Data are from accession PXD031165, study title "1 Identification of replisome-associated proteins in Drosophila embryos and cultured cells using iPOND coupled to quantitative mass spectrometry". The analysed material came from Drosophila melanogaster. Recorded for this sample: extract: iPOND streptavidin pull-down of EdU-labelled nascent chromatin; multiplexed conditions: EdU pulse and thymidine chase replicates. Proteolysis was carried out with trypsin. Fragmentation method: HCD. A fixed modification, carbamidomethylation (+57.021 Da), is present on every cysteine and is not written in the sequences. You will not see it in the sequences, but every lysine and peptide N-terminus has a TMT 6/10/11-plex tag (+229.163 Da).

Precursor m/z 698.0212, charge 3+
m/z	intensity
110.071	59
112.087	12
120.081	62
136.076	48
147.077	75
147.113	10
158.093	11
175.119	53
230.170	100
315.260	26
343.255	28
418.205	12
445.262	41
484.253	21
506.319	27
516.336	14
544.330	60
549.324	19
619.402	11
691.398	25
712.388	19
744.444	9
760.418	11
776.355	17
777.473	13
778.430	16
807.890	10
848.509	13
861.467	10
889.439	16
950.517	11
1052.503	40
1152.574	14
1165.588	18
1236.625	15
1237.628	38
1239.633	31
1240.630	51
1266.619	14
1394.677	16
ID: SQVFSTASDNQHTVTIQ
Confidence: 99%
Molecular formula: C86[13C]4H143N24[15N]O32 | Precursor error: -0.9 ppm | Intensity explained: 49% | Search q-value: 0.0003 | Neutral mass: 2091.042 Da | Residues the ladder does not order: S1-Q2, T6-A7, S8-D9, H12-I16
Ion assignments: immonium H at 110.071 | immonium F at 120.081 | y1 at 147.077 | cleaved tag at 230.170 | b2 at 445.262 | a3 at 516.336 | b3 at 544.330 | b4 at 691.398 | b5-H2O at 760.418 | b5 at 778.430 | b13-H2O(2+) at 807.890 | b6-H2O at 861.467 | b7 at 950.517 | b9 at 1152.574 | b10 at 1266.619 | b11 at 1394.677